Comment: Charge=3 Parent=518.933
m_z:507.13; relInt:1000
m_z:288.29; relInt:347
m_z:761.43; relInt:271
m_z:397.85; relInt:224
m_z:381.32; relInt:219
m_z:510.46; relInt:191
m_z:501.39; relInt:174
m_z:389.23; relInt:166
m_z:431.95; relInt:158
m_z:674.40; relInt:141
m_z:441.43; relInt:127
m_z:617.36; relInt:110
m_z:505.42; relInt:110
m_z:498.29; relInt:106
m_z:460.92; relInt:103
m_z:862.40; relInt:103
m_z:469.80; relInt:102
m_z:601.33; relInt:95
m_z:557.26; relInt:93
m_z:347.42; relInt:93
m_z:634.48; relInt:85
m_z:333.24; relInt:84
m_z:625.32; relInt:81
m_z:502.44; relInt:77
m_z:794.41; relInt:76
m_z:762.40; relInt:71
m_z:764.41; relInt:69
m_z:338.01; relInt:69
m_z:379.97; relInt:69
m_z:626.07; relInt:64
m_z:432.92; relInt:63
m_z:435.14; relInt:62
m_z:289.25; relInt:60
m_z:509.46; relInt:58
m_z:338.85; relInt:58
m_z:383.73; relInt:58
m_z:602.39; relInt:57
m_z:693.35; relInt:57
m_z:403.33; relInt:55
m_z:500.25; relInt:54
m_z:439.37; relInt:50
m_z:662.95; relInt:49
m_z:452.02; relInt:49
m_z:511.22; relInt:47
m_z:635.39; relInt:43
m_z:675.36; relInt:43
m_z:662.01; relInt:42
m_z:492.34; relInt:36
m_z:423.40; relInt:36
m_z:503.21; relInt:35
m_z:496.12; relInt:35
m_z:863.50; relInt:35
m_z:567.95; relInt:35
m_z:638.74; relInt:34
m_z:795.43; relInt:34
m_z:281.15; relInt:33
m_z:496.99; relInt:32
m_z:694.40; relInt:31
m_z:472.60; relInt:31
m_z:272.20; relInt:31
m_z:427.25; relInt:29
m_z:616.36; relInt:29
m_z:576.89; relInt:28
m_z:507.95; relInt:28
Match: TLHNNLTSGVDDLR (confidence 99%)
Chemical formula: C64H107N21O24
Backbone bonds with an ion: 6 of 13
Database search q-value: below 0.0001
Precursor neutral mass: 1553.777 Da
Order taken from the database: T1-L6, V10-D11, L13-R14
Fragment assignments: {"288.29": "y2+", "347.42": "b6++", "381.32": "y7++", "397.85": "b7++", "403.33": "y3+", "431.95": "y8++", "441.43": "b8++", "460.92": "b9-H2O++", "469.80": "b9++", "500.25": "y4-H2O+", "510.46": "b10-H2O++", "576.89": "b11++", "617.36": "y5+", "625.32": "b12-H2O++", "634.48": "b12++", "674.40": "y6+", "693.35": "b6+", "694.40": "b6+ isotope", "761.43": "y7+", "762.40": "y7+ isotope", "794.41": "b7+", "795.43": "b7+ isotope", "862.40": "y8+"}

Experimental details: Source species: Magallana gigas. Experimental condition: material: gill mitochondria; extract: phosphoprotein-enriched mitochondrial proteins. Proteolytic enzyme: trypsin. Fragment m/z values are accurate only to about 0.5.